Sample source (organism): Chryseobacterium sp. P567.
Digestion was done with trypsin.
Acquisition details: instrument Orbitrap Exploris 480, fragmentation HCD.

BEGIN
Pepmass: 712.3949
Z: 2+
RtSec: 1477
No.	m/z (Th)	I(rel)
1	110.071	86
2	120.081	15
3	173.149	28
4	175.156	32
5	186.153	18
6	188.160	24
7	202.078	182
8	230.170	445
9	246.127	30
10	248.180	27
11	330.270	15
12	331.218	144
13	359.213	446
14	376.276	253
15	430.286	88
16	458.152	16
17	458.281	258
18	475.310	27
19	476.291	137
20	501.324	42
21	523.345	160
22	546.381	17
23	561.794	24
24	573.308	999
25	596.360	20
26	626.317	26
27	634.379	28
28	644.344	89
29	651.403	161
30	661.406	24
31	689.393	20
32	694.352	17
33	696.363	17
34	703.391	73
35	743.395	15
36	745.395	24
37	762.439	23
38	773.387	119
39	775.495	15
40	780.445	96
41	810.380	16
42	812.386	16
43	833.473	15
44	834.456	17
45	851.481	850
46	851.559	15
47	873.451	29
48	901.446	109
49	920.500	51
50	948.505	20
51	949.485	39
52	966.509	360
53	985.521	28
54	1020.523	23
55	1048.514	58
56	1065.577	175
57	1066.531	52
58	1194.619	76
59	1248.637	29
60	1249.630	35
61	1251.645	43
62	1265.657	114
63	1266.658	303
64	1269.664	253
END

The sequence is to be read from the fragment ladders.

The precursor at m/z 712.3949 with charge 2+ has a neutral mass of 1422.775 Da.

y fragments, read from the C-terminus, starting with one water and one proton (19.018):
y1 376.276: +357.258 = K(+229.16)
y2 523.345: +147.069 = F
y3 651.403: +128.058 = Q
y4 780.445: +129.042 = E
y5 851.481: +71.036 = A
y6 966.509: +115.028 = possibly D
y7 1065.577: +99.068 = V
What remains between the final y ion and the whole peptide (MH+)? 358.21 = E with the terminal +229.16

b ions, from the N-terminus, starting at a proton (1.007):
b1 359.213: +358.206 = E with the terminal +229.16
b2 458.281: +99.068 = V
b3 573.308: +115.027 = possibly D
b4 644.344: +71.036 = A
b5 773.387: +129.043 = E
b6 901.446: +128.059 = Q
b7 1048.514: +147.068 = F
Mass difference, last b ion to MH+ minus H2O: 357.26 = K(+229.16)

So far the sequence reads (+229.16)-EV[115.027]AEQFK(+229.16), with masses in place of the unread parts.

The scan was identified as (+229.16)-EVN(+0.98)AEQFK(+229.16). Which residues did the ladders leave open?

N(+0.98) accounts for the 115.027 gap (calc. 115.027).
Whole peptide: calculated 1422.776 Da, measured 1422.775.

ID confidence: very strong
Peak labels: {"120.081": "immonium F", "230.170": "tag ion", "331.218": "a_1", "359.213": "b_1", "376.276": "y_1", "430.286": "a_2", "458.281": "b_2", "523.345": "y_2", "573.308": "b_3", "634.379": "y_3-NH3", "644.344": "b_4", "651.403": "y_3", "703.391": "prec-H2O²⁺", "745.395": "a_5", "762.439": "y_4-H2O", "773.387": "b_5", "780.445": "y_4", "833.473": "y_5-H2O", "834.456": "y_5-NH3", "851.481": "y_5", "873.451": "a_6", "901.446": "b_6", "948.505": "y_6-H2O", "949.485": "y_6-NH3", "966.509": "y_6", "1020.523": "a_7", "1048.514": "b_7", "1065.577": "y_7"}